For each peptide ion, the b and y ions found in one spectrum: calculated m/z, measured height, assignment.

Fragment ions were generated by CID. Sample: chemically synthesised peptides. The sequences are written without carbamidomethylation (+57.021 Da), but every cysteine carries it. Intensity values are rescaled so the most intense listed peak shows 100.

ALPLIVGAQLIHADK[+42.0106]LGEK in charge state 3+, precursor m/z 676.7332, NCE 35
922.536 <100>[y17 2+] 711.391 <18>[y13 2+]
760.925 <18>[y14 2+] 817.467 <14>[y15 2+]
470.248 <9>[y8 2+] 508.349 <9>[b5]
607.418 <9>[b6] 664.439 <9>[b7]
877.022 <9>[b17 2+] 874.009 <5>[y16 2+]

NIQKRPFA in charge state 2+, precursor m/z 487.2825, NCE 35
746.431 <100>[y6] 618.372 <57>[y5]
430.261 <31>[y7 2+] 334.176 <28>[y3]
640.389 <25>[b5] 228.134 <20>[b2]
356.193 <16>[b3] 373.719 <14>[y6 2+]
442.759 <14>[b7 2+] 245.642 <12>[y4 2+]
237.123 <5>[y2] 242.648 <3>[b4 2+]
320.698 <3>[b5 2+] 490.277 <3>[y4]
369.224 <1>[b6 2+]

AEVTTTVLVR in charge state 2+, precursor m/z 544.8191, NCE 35
789.483 <100>[y7] 888.551 <83>[y8]
587.388 <54>[y5] 387.271 <52>[y3]
401.203 <52>[b4] 688.435 <52>[y6]
201.087 <50>[b2] 274.187 <38>[y2]
486.340 <38>[y4] 300.155 <33>[b3]
444.779 <33>[y8 2+] 502.251 <33>[b5]
175.119 <27>[y1] 509.301 <21>[y9 2+]
603.298 <19>[b6] 815.451 <19>[b8]
914.519 <19>[b9] 702.367 <17>[b7]
395.245 <6>[y7 2+] 344.721 <4>[y6 2+]

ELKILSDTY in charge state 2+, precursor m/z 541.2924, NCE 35
485.188 <100>[y4] 182.081 <52>[y1]
597.397 <43>[b5] 598.272 <36>[y5]
283.129 <34>[y2] 900.504 <32>[b8]
398.156 <27>[y3] 711.356 <21>[y6]
839.451 <16>[y7] 450.755 <14>[b8 2+]
799.456 <11>[b7] 484.313 <9>[b4]
684.429 <7>[b6] 243.134 <5>[b2]
371.229 <5>[b3]

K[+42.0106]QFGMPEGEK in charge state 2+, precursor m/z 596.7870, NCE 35
894.403 <100>[y8] 559.272 <48>[y5]
747.334 <38>[y7] 299.171 <32>[b2]
634.302 <19>[b5] 446.240 <18>[b3]
333.177 <6>[y3] 690.313 <5>[y6]
1046.461 <5>[b9] 860.397 <4>[b7]
1022.461 <4>[y9] 503.261 <3>[b4]
523.734 <2>[b9 2+] 462.219 <1>[y4]

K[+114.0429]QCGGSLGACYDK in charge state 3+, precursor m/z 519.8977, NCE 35
713.292 <100>[y6] 413.692 <67>[y7 2+]
423.200 <45>[b7 2+] 585.234 <22>[y4]
451.711 <20>[b8 2+] 357.150 <18>[y6 2+]
656.271 <18>[y5] 487.230 <12>[b9 2+]
732.309 <11>[b6] 594.245 <7>[y11 2+]
845.393 <6>[b7] 366.658 <5>[b6 2+]
371.204 <5>[b2] 425.203 <5>[y3]
457.208 <5>[y8 2+] 648.777 <5>[b11 2+]
706.290 <5>[b12 2+] 328.639 <4>[y5 2+]
826.376 <4>[y7] 293.121 <3>[y4 2+]
567.245 <3>[b10 2+] 645.277 <3>[b5]
262.140 <2>[y2] 531.234 <2>[b3]
658.274 <2>[y12 2+] 485.719 <1>[y9 2+]
588.256 <1>[b4]

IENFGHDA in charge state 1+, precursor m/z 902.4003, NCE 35
813.353 <100>[b7] 698.326 <57>[b6]
660.274 <46>[y6] 546.231 <15>[y5]
342.141 <11>[y3] 399.162 <11>[y4]
789.316 <4>[y7] 561.267 <2>[b5]
504.245 <1>[b4]

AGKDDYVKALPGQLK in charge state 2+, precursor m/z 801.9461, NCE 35
1061.563 <100>[b10] 542.330 <99>[y5]
726.451 <60>[y7] 854.546 <60>[y8]
749.346 <49>[b7] 737.917 <44>[y13 2+]
655.414 <42>[y6] 558.842 <39>[y10 2+]
728.893 <38>[b14 2+] 953.614 <24>[y9]
1116.678 <24>[y10] 948.479 <22>[b9]
487.215 <21>[b5] 673.869 <21>[y12 2+]
372.188 <19>[b4] 766.428 <19>[y14 2+]
1231.704 <19>[y11] 877.441 <18>[b8]
650.278 <15>[b6] 672.351 <14>[b13 2+]
616.356 <11>[y11 2+] 1343.695 <9>[b13]
1346.731 <8>[y12] 1158.615 <5>[b11]
1215.637 <5>[b12] 260.197 <3>[y2]
445.277 <3>[y4] 531.285 <3>[b10 2+]
608.322 <3>[b12 2+] 1456.779 <3>[b14]
388.255 <2>[y3]

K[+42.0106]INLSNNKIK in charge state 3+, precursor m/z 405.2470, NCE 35
465.772 <100>[y8 2+] 256.166 <41>[b4 2+]
511.324 <36>[b4] 616.378 <31>[y5]
522.314 <30>[y9 2+] 398.240 <25>[b3]
534.314 <20>[b9 2+] 284.197 <16>[b2]
502.335 <14>[y4] 147.113 <12>[y1]
388.292 <11>[y3] 352.208 <10>[y6 2+]
703.410 <10>[y6] 130.602 <8>[y2 2+]
299.682 <8>[b5 2+] 308.692 <7>[y5 2+]
199.624 <6>[b3 2+] 260.197 <6>[y2]
598.356 <6>[b5] 142.602 <5>[b2 2+]
251.671 <4>[y4 2+] 477.772 <4>[b8 2+]
356.703 <3>[b6 2+] 408.751 <2>[y7 2+]
712.399 <2>[b6] 826.442 <2>[b7]
954.537 <2>[b8]

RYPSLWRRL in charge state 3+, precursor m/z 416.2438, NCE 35
464.280 <100>[y7 2+] 504.257 <100>[b4]
617.341 <100>[b5] 545.811 <75>[y8 2+]
320.172 <50>[b2] 480.264 <50>[b7 2+]
402.214 <25>[b6 2+] 558.315 <25>[b8 2+]